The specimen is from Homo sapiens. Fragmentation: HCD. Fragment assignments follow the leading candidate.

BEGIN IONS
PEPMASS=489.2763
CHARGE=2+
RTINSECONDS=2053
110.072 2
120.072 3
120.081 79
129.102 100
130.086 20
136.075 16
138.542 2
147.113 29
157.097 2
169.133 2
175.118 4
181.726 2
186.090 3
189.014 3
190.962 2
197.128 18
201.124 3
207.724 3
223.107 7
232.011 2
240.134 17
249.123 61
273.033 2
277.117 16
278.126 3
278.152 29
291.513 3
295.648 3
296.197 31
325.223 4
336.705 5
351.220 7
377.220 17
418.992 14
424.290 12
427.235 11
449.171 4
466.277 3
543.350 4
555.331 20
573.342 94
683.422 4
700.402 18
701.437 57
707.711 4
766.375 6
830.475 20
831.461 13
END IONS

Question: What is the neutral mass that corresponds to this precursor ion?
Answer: 976.538 Da, where the mass equals 2 times (m/z − 1.00728).

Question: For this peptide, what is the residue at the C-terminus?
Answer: Lysine (K)

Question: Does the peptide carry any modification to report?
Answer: None.

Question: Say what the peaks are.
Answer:
120.081: F immonium
129.102: y1-H2O
130.086: y1-NH3
147.113: y1
169.133: internal-PV-CO
197.128: internal-PV
249.123: a2
277.117: b2
278.152: y2
296.197: internal-PVV
325.223: internal-KPV
351.220: y6++
377.220: y3
424.290: internal-KPVV
427.235: internal-PVVM
573.342: y5
700.402: b6
701.437: y6
830.475: y7

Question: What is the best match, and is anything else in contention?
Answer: FEKPVVMK (prob. 99%)

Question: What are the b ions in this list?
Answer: b2 and b6.